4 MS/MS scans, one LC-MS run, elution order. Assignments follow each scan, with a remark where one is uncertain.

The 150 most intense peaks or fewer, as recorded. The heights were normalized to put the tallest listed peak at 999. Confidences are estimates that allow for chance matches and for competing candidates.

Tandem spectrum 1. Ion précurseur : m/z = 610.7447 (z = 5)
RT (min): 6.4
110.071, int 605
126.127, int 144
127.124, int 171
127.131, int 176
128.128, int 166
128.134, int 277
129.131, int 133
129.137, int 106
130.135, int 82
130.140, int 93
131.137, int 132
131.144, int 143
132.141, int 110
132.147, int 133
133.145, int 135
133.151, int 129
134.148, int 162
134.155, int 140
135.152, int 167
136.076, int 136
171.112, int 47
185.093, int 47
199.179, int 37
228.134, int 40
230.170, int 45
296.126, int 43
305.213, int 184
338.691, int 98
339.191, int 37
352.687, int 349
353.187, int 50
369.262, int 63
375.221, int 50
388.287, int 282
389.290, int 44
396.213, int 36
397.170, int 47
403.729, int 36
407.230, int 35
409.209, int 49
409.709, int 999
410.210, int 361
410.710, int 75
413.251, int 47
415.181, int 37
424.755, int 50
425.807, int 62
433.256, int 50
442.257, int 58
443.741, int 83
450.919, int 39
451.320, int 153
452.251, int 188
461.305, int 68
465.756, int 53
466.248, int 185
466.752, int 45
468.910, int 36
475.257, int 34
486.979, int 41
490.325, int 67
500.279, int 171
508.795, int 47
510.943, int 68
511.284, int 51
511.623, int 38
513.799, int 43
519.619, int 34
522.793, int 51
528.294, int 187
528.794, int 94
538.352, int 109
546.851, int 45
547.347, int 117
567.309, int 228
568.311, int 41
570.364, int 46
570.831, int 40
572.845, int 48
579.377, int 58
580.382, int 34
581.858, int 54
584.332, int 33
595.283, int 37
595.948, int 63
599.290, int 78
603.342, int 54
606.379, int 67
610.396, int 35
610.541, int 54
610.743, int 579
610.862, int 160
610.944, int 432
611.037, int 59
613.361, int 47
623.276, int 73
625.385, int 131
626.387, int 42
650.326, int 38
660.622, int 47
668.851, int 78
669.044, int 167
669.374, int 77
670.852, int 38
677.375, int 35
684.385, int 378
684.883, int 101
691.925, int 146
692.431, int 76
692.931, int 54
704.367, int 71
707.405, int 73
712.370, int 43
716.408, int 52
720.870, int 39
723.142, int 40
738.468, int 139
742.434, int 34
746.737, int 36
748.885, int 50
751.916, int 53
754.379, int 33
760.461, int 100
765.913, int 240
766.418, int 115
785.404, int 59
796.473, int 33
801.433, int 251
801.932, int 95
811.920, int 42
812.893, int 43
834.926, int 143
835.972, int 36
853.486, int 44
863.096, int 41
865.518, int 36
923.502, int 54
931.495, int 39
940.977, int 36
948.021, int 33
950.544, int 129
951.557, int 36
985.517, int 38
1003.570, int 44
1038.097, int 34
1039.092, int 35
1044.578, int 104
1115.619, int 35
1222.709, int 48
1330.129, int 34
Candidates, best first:
#1 (tmtpro)-FN(deam)HNLLPSETAHK(tmtpro)PDLSSK(tmtpro) picked at isotope +1 - highly likely
Modified residues: a TMTpro tag on the N-terminus, deamidation on N2, a TMTpro tag on K13 and a TMTpro tag on K19
What each peak is: y1 = 451.320; y2 = 538.352; y3 = 625.385; y4 = 738.468; y5 = 853.486; y6 = 950.544; y7^2 = 691.925; y8^2 = 760.461; y13^3 = 669.044; b2 = 567.309; b3 = 704.367; b3^2 = 352.687; b4^2 = 409.709; b5 = 931.495; b5^2 = 466.248; b6 = 1044.578; b6^2 = 522.793; b10-H2O^2 = 720.870; p^5 = 610.541; internal PS = 185.093; internal NL = 228.134; internal PSET = 415.181; internal HK(tmtpro) = 570.364; internal PSETAH = 623.276; imm(H) = 110.071; cleaved tag = 305.213; tag reporter = 126.127; tag reporter = 127.124; tag reporter = 127.131; tag reporter = 128.128; tag reporter = 128.134; tag reporter = 129.131; tag reporter = 129.137; tag reporter = 130.135; tag reporter = 130.140; tag reporter = 131.137; tag reporter = 131.144; tag reporter = 132.141; tag reporter = 132.147; tag reporter = 133.145; tag reporter = 133.151; tag reporter = 134.148; tag reporter = 134.155; tag reporter = 135.152; b3^2 iso1 = 353.187; b4^2 iso1 = 410.210; b4^2 iso2 = 410.710; b5^2 iso1 = 466.752; b2 iso1 = 568.311; p^5 iso1 = 610.743; p^5 iso2 = 610.944; y3 iso1 = 626.387; y13^3 iso1 = 669.374; y7^2 iso1 = 692.431; y7^2 iso2 = 692.931

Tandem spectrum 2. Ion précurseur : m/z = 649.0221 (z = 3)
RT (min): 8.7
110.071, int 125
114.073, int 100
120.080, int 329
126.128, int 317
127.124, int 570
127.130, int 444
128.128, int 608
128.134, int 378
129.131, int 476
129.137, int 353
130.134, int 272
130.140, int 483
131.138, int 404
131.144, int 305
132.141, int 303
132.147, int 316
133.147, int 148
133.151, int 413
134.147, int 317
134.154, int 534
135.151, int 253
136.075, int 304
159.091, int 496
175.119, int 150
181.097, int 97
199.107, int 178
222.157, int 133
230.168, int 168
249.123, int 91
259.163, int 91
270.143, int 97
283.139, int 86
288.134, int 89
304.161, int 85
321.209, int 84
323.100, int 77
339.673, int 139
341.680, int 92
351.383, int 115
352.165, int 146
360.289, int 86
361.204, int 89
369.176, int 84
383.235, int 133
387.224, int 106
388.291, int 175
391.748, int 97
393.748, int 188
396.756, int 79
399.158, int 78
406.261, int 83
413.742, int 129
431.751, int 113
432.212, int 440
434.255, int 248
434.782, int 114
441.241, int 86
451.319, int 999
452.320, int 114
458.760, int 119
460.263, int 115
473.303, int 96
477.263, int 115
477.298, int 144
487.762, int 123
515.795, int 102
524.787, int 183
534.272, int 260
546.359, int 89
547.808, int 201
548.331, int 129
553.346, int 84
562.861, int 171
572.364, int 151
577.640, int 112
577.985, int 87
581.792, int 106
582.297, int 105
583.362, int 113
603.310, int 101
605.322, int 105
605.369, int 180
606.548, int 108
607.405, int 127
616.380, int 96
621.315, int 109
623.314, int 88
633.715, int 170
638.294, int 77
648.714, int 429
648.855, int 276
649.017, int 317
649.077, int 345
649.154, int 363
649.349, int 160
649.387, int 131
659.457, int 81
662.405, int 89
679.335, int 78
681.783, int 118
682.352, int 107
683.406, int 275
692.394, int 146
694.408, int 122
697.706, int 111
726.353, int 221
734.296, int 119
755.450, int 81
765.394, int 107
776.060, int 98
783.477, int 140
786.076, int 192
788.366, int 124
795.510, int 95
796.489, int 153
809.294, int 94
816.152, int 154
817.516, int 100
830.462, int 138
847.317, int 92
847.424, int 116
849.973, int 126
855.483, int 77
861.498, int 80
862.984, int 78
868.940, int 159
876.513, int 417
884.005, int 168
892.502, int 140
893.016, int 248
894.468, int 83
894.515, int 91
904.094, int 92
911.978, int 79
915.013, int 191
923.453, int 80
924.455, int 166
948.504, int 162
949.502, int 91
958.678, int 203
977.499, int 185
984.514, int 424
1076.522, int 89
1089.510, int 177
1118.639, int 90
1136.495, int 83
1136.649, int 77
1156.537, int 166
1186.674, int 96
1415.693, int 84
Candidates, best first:
#1 (tmtpro)-GDSGGQGLWVTMK(tmtpro) picked at isotope +1 - more likely than not
What each peak is: y1 = 451.319; y3 = 683.406; y4^2 = 391.748; b2 = 477.263; b4 = 621.315; b4-H2O = 603.310; imm(W) = 159.091; tag reporter = 126.128; tag reporter = 127.124; tag reporter = 127.130; tag reporter = 128.128; tag reporter = 128.134; tag reporter = 129.131; tag reporter = 129.137; tag reporter = 130.134; tag reporter = 130.140; tag reporter = 131.138; tag reporter = 131.144; tag reporter = 132.141; tag reporter = 132.147; tag reporter = 133.147; tag reporter = 133.151; tag reporter = 134.147; tag reporter = 134.154; tag reporter = 135.151; y1 iso1 = 452.320

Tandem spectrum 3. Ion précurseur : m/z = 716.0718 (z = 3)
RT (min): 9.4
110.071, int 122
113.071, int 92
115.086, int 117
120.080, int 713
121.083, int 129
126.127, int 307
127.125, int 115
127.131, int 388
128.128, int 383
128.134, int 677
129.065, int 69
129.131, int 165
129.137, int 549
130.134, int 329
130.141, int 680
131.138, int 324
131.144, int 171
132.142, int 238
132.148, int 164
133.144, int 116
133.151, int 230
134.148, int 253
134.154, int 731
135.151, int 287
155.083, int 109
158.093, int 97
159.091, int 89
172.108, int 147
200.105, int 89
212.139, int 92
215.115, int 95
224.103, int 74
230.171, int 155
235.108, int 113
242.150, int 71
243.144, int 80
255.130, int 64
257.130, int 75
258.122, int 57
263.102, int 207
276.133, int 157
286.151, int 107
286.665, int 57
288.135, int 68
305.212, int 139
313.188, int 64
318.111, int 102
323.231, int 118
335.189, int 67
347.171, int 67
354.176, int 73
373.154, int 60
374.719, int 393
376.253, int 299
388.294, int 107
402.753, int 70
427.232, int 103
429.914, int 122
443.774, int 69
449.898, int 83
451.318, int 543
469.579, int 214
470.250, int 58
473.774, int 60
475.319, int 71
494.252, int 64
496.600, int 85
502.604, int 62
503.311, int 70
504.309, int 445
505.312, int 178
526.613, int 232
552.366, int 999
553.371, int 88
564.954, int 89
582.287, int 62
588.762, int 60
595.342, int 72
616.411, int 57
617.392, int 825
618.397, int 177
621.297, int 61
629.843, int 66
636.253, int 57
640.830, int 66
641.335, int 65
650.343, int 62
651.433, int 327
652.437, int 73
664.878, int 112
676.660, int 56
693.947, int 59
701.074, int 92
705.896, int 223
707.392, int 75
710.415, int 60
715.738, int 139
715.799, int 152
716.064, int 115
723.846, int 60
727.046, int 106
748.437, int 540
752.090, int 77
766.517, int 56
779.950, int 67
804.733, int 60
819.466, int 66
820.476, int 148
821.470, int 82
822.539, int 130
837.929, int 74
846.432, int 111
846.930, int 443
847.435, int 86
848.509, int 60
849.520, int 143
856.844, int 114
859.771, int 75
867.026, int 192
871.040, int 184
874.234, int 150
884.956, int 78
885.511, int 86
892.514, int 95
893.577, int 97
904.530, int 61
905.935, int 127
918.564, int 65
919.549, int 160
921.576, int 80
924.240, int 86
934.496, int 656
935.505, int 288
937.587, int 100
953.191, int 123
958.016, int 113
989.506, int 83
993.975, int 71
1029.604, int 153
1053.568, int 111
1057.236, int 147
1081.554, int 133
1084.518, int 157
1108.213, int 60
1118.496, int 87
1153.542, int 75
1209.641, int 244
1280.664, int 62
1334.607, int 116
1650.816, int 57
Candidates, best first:
#1 (tmtpro)-AQLMADFQ(deam)AGRVTK(tmtpro) picked at isotope +1 - more likely than not
#2 (tmtpro)-AQLMADFQAGRVTK(tmtpro) picked at isotope +2 - less likely
Either deamidation, or the instrument picked a heavier isotope.
What each peak is, taking the likeliest candidate: y1 = 451.318; y2 = 552.366; y3 = 651.433; b1 = 376.253; b2 = 504.309; b3 = 617.392; b4 = 748.437; b5 = 819.466; b6 = 934.496; b7 = 1081.554; y6-NH3 = 918.564; a7 = 1053.568; p^3 = 715.738; internal MAD = 318.111; imm(F) = 120.080; cleaved tag = 305.212; tag reporter = 126.127; tag reporter = 127.125; tag reporter = 127.131; tag reporter = 128.128; tag reporter = 128.134; tag reporter = 129.131; tag reporter = 129.137; tag reporter = 130.134; tag reporter = 130.141; tag reporter = 131.138; tag reporter = 131.144; tag reporter = 132.142; tag reporter = 132.148; tag reporter = 133.144; tag reporter = 133.151; tag reporter = 134.148; tag reporter = 134.154; tag reporter = 135.151; imm(F) iso1 = 121.083; b2 iso1 = 505.312; y2 iso1 = 553.371; b3 iso1 = 618.397; y3 iso1 = 652.437; b5 iso1 = 820.476; b6 iso1 = 935.505

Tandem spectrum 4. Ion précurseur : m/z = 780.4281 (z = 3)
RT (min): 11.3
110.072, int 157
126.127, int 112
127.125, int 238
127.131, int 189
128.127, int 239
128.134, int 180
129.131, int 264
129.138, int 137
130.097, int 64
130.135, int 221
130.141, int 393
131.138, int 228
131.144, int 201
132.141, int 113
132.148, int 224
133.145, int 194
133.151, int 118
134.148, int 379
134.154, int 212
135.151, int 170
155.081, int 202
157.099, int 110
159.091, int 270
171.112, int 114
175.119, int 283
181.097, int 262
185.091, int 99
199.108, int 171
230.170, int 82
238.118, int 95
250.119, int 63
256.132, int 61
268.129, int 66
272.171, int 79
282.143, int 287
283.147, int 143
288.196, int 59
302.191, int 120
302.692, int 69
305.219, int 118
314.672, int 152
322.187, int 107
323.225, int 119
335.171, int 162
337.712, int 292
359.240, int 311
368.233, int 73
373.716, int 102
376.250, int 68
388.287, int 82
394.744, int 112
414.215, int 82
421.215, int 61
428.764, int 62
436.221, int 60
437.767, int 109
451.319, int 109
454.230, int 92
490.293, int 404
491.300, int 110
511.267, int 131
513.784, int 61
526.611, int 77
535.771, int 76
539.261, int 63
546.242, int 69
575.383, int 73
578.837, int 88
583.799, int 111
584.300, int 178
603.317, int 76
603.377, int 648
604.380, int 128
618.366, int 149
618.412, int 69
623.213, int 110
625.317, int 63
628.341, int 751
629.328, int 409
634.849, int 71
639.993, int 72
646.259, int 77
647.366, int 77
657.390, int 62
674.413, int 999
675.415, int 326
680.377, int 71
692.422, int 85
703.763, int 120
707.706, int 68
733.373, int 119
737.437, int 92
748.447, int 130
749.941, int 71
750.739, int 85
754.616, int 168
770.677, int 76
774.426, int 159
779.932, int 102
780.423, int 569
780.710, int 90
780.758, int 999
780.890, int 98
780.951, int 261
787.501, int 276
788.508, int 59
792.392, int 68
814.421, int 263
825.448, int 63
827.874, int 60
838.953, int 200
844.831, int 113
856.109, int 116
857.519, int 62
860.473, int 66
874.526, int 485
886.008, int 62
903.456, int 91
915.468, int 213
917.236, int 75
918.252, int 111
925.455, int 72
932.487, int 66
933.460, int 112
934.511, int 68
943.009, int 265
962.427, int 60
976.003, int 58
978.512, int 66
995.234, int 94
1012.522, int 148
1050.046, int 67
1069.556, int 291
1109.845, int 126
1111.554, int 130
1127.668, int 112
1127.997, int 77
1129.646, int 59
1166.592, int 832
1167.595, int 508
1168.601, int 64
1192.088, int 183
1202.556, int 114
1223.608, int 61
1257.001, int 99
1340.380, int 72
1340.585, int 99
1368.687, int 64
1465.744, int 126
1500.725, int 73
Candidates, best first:
#1 (tmtpro)-ANLAISPTTPGPTWPGDALR - almost certain
Modified residues: a TMTpro tag on the N-terminus
Precursor error: +0.8 ppm
What each peak is: y1 = 175.119; y3 = 359.240; y6 = 628.341; y6^2 = 314.672; y7 = 814.421; y8 = 915.468; y9 = 1012.522; y10 = 1069.556; y11 = 1166.592; y11^2 = 583.799; y13 = 1368.687; y14 = 1465.744; y14^2 = 733.373; b1 = 376.250; b2 = 490.293; b3 = 603.377; b4 = 674.413; b5 = 787.501; b6 = 874.526; y12-H2O^2 = 625.317; b4-NH3 = 657.390; a3 = 575.383; p-H2O^3 = 774.426; p^3 = 780.423; internal PG = 155.081; internal SP-CO = 157.099; internal PT-CO = 171.112; internal PT-H2O = 181.097; internal SP = 185.091; internal PT = 199.108; internal PTTPG = 454.230; internal PGPTW = 539.261; imm(W) = 159.091; tag reporter = 126.127; tag reporter = 127.125; tag reporter = 127.131; tag reporter = 128.127; tag reporter = 128.134; tag reporter = 129.131; tag reporter = 129.138; tag reporter = 130.135; tag reporter = 130.141; tag reporter = 131.138; tag reporter = 131.144; tag reporter = 132.141; tag reporter = 132.148; tag reporter = 133.145; tag reporter = 133.151; tag reporter = 134.148; tag reporter = 134.154; tag reporter = 135.151; b2 iso1 = 491.300; b3 iso1 = 604.380; b4 iso1 = 675.415; p^3 iso1 = 780.758; b5 iso1 = 788.508; y11 iso1 = 1167.595; y11 iso2 = 1168.601

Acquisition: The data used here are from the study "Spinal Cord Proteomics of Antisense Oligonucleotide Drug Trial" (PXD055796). Sample source (organism): Homo sapiens. Experimental condition: run type: fraction series; material: spinal cord tissue; extract: high-pH reversed-phase peptide fraction; fraction: 06. Digestion protease: trypsin. Instrument: Orbitrap Astral, HCD.